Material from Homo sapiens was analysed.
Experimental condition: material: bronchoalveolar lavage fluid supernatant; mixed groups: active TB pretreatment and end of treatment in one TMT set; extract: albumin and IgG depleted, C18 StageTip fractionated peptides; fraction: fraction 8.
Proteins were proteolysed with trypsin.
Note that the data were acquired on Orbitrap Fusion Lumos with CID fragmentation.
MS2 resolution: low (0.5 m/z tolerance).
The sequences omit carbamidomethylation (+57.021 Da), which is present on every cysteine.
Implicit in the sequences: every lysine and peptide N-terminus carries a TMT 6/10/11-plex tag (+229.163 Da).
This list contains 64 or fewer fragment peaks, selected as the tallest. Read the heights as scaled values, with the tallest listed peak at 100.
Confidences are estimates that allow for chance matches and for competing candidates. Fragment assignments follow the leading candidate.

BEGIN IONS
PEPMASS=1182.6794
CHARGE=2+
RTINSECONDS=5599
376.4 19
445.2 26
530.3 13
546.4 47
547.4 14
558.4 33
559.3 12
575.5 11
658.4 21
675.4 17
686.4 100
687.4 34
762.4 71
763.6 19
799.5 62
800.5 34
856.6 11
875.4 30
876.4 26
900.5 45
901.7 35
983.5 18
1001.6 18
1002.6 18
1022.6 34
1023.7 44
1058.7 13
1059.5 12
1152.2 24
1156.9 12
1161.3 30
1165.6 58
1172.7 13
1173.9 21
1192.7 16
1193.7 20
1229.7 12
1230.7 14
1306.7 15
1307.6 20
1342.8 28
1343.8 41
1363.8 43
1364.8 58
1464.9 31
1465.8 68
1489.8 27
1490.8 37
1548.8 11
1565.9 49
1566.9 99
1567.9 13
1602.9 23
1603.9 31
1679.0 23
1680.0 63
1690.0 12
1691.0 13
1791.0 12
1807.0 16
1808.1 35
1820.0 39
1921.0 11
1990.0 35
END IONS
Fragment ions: y1 +K = 376.4, y3 +GL = 546.4, y4 +E = 675.4, y5 +S = 762.4, y6 +L = 875.4, y7 +F = 1022.6, y9 +GL = 1192.7, y10 +N = 1306.7, y11 +G = 1363.8, y12 +T = 1464.9, y13 +T = 1565.9, y14 +L = 1679.0, y15 +Q = 1807.0, b2 +SQ = 445.2, b3 +L = 558.4, b4 +Q = 686.4, b5 +L = 799.5, b6 +T = 900.5, b7 +T = 1001.6, b8 +G = 1058.7, b9 +N = 1172.7, b10 +G = 1229.7, b11 +L = 1342.8, b12 +F = 1489.8, b13 +L = 1602.9, b14 +S = 1690.0, y13-NH3 = 1548.8, b7-H2O = 983.5, a3 = 530.3, a15 = 1791.0, a4 or y4-NH3 = 658.4, prec-H2O^2 = 1173.9, y3+i = 547.4, b3+i = 559.3, b4+i = 687.4, y5+i = 763.6, b5+i = 800.5, b14+i = 1691.0
Likeliest peptide: SQLQLTTGNGLFLSEGLK
Conf.: 99%
Chemical formula: C100[13C]8H180N24[15N]2O32
Calculated monoisotopic mass: 2363.3466 Da
Precursor mass error: -1.0 ppm
Neutral mass: 2363.344 Da
Order not shown by the fragments: S1-Q2, G16-L17